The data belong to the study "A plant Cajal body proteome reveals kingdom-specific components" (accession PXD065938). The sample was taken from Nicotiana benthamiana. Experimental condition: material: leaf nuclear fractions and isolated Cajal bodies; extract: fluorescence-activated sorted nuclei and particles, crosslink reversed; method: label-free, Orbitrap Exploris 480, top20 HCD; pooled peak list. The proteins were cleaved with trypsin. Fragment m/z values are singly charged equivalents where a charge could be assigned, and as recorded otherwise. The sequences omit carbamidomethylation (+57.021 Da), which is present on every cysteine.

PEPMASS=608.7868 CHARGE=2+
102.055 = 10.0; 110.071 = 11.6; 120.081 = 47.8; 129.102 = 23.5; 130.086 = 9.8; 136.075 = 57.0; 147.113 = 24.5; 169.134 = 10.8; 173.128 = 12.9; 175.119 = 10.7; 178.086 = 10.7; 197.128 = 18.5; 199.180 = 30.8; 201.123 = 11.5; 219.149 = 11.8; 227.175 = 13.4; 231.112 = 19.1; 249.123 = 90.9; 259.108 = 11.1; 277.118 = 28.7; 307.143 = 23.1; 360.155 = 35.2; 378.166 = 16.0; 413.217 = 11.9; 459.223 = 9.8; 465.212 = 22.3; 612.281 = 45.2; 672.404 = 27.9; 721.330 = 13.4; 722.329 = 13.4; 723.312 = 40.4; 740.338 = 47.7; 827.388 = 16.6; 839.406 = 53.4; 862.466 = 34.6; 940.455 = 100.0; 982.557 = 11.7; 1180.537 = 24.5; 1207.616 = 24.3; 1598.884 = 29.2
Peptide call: [+42.0106]-AYTVQFGTCK [85%]
Modifications: acetylation on the N-terminus; Theoretical neutral mass: 1215.5594 Da; Mass error: -0.3 ppm; Share of listed intensity explained: 68%; Precursor neutral mass: 1215.559 Da
Marked peaks: 120.081 (imm F) | 129.102 (y1-H2O) | 130.086 (y1-NH3) | 136.075 (imm Y) | 147.113 (y1) | 173.128 (int TV-CO) | 201.123 (int TV) | 249.123 (a2) | 259.108 (b2-H2O) | 277.118 (b2) | 307.143 (y2) | 360.155 (b3-H2O) | 378.166 (b3) | 459.223 (b4-H2O) | 465.212 (y4) | 612.281 (y5) | 722.329 (y6-H2O) | 723.312 (y6-NH3) | 740.338 (y6) | 839.406 (y7) | 940.455 (y8)